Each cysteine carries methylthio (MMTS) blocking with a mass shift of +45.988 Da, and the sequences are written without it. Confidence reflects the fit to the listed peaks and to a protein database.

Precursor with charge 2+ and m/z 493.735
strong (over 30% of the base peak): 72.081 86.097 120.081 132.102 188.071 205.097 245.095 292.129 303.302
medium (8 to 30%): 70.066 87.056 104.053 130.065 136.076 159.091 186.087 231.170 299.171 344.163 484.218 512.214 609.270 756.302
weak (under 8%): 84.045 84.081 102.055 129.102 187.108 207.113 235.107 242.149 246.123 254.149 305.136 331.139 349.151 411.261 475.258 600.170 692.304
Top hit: FSNYPM(ox)VL (confident)
Mods: oxidation on M6
Formula: C46H67N9O13S
Calculated mass: 985.4579 Da
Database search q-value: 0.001
Protein match: E3 ubiquitin-protein ligase TRIM21 (Trim21, Q62191)
Position in protein: 329-336
Protein's organism: Mus musculus
Cleavage: one end was not made by the enzyme
What each peak is:
- y1, 132.102
- y2, 231.170
- y4, 475.258
- b2, 235.107
- b3, 349.151
- b4, 512.214
- b5, 609.270
- b6, 756.302
- y4-CH4SO, 411.261
- b3-H2O, 331.139
- b6-CH4SO, 692.304
- a2, 207.113
- a4, 484.218
- internal-PM(ox), 245.095
- internal-PM(ox)V, 344.163
- imm P, 70.066
- imm V, 72.081
- imm L/I, 86.097
- imm N, 87.056
- imm M, 104.053
- imm F, 120.081
- imm Y, 136.076

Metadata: Species: Mus musculus. Recorded for this sample: strain: TSGFP trophoblast stem cell line; material: trophoblast stem cells; genotype: Tbl1x-3xFlag overexpression; treatment: PD0325901; dose: 3 µM; extract: anti-FLAG co-immunoprecipitation of nuclear extract, on-bead digest; method: Q Exactive HF. Digested with trypsin. Fragmentation method: HCD.